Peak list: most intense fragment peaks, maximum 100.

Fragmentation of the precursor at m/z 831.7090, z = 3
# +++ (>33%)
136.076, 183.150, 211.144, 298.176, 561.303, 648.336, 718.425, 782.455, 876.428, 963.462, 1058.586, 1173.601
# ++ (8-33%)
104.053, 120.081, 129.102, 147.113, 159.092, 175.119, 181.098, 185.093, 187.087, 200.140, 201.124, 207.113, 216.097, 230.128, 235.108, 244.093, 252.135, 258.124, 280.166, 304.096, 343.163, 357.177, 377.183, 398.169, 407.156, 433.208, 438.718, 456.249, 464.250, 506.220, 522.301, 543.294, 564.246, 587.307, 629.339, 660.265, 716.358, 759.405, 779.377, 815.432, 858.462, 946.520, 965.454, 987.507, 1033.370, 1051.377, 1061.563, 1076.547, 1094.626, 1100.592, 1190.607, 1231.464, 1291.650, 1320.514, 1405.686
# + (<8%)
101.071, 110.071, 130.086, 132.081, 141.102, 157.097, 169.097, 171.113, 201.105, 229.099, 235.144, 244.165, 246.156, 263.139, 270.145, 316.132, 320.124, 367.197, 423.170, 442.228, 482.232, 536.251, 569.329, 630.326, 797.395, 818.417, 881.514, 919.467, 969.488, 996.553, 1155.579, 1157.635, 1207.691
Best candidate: YAYFN[+0.9840]GC[+57.0215]SSPTAPLSPMSPPGYK (0.98)
Chemical formula: C113H161N25O35S2 | Calculated mass: 2492.1028 Da | Mass error: +0.9 ppm | Backbone bonds with an ion: 14 of 22 | Measured neutral mass: 2492.105 Da | Order taken from the database: Y1-A2, F4-N5, G6-S9, P10-A12, G21-Y22
Peak assignments:
561.303: y5
876.428: y8
136.076: imm Y
963.462: y9
1173.601: y11
183.150: int(PL-CO)
298.176: int(PLS)
648.336: y6
211.144: int(PL)
438.718: y8++
235.108: b2
120.081: imm F
587.307: y11++
1076.547: y10
207.113: a2
357.177: int(SPTA)
147.113: y1
398.169: b3
779.377: y7
201.124: int(LS)
464.250: y4
129.102: y1-H2O
252.135: int(PPG)
185.093: int(SP)
280.166: int(PLS-H2O)
660.265: b5
1051.377: b9
1231.464: b11-H2O
1033.370: b9-H2O
1320.514: b12
104.053: imm M
630.326: y6-H2O
320.124: int(FN[+0.9840]G)
130.086: y1-NH3
229.099: int(PM)
169.097: int(AP)
482.232: y9++
270.145: int(PTA)
1155.579: y11-H2O
157.097: int(SP-CO)
201.105: int(PM-CO)
316.132: int(SPM)
141.102: int(AP-CO)
367.197: y3

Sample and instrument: Organism(s): Homo sapiens. The sample: material: brain tissue; clinical group: idiopathic Parkinson's disease. For digestion, trypsin was used. MS/MS on Q Exactive HF, fragmentation by HCD.